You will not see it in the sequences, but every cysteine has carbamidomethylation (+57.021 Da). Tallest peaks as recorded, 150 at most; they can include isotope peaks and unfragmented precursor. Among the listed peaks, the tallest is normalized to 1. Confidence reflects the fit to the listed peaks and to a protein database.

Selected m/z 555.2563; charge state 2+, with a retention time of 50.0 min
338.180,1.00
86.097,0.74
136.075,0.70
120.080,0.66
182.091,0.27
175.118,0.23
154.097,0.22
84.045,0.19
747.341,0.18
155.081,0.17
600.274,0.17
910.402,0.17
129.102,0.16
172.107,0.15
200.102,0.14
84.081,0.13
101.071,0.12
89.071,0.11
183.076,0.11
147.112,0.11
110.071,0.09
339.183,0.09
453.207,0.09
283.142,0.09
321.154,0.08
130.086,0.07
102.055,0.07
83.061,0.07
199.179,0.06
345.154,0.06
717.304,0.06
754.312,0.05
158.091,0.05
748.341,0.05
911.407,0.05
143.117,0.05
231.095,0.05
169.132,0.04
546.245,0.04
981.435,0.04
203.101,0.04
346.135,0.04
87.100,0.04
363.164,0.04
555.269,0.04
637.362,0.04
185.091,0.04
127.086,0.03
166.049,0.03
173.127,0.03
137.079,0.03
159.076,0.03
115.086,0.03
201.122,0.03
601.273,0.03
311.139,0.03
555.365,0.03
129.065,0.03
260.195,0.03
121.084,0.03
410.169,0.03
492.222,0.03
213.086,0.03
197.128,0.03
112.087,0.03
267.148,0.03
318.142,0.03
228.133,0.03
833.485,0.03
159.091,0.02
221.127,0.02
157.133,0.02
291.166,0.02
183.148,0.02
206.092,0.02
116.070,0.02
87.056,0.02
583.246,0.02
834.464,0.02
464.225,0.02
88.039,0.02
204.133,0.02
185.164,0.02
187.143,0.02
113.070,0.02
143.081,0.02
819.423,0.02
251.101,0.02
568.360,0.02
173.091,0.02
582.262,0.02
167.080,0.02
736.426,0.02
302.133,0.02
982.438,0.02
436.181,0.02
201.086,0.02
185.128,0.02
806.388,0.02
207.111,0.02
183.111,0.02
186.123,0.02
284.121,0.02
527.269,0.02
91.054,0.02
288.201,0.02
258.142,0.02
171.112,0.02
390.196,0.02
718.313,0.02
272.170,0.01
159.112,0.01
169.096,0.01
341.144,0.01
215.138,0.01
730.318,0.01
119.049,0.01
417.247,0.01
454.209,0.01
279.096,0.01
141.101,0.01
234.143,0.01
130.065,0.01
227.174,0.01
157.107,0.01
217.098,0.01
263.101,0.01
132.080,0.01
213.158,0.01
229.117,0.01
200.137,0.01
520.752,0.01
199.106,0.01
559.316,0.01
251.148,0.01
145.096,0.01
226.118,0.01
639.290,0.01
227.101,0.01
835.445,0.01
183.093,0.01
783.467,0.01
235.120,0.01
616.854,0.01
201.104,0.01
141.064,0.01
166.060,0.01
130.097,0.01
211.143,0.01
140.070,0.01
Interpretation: QAYFFDYR (0.99)
Precursor error: +0.2 ppm
Intensity explained: 58%
Bond coverage: 7 of 7
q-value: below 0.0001
Observed mass: 1108.498 Da
Residues the ladder does not order: none
Assigned peaks:
- 175.118: y(1)
- 338.180: y(2)
- 453.207: y(3)
- 600.274: y(4)
- 747.341: y(5)
- 910.402: y(6)
- 981.435: y(7)
- 200.102: b(2)
- 363.164: b(3)
- 157.107: y(1)-H2O
- 158.091: y(1)-NH3
- 321.154: y(2)-NH3
- 436.181: y(3)-NH3
- 582.262: y(4)-H2O
- 583.246: y(4)-NH3
- 730.318: y(5)-NH3
- 182.091: b(2)-H2O
- 183.076: b(2)-NH3
- 345.154: b(3)-H2O
- 346.135: b(3)-NH3
- 492.222: b(4)-H2O
- 639.290: b(5)-H2O
- 754.312: b(6)-H2O
- 101.071: a(1)
- 172.107: a(2)
- 546.245: precursor-H2O^2
- 251.101: int(DY-CO)
- 263.101: int(FD)
- 279.096: int(DY)
- 283.142: int(YF-CO)
- 311.139: int(YF)
- 410.169: int(FFD)
- 84.045: immonium Q-NH3
- 88.039: immonium D
- 112.087: immonium R-NH3
- 120.080: immonium F
- 136.075: immonium Y
- 121.084: immonium F isotope
- 137.079: immonium Y isotope
- 183.093: b(2)-H2O isotope
- 201.104: b(2) isotope
- 339.183: y(2) isotope
- 454.209: y(3) isotope
- 601.273: y(4) isotope
- 748.341: y(5) isotope
- 911.407: y(6) isotope
- 982.438: y(7) isotope

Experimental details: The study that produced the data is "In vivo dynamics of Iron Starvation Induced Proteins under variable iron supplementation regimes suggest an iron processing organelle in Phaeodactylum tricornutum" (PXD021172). Organism(s): Phaeodactylum tricornutum. The peptides come from proteins digested with trypsin. Acquisition was done on Q Exactive Plus.